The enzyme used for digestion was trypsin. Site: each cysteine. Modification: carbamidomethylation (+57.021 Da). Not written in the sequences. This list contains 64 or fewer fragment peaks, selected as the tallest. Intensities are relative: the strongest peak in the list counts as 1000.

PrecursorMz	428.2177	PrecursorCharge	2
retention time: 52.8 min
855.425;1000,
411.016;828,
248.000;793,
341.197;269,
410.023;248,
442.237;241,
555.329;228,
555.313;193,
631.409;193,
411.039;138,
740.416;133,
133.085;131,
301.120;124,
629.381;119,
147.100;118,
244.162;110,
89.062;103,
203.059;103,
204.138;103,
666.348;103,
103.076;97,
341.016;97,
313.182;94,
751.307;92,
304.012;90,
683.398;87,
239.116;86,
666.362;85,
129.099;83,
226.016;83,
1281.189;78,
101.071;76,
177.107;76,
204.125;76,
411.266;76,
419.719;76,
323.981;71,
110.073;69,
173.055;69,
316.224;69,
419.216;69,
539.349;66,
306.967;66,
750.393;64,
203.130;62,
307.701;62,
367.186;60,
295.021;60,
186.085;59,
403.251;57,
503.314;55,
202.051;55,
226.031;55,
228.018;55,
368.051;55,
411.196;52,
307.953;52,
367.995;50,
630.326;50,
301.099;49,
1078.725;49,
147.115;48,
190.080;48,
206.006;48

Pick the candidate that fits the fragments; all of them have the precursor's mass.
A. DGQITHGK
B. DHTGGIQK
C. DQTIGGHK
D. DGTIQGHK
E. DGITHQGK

A, i.e. DGQITHGK.

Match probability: 0.99
Annotated peaks:
* 147.115 = y1
* 204.138 = y2
* 341.197 = y3
* 442.237 = y4
* 555.329 = y5
* 683.398 = y6
* 740.416 = y7
* 173.055 = b2
* 301.120 = b3
* 666.362 = y6-NH3
* 419.216 = p-H2O++
* 419.719 = p-NH3++
* 101.071 = Q immonium
* 110.073 = H immonium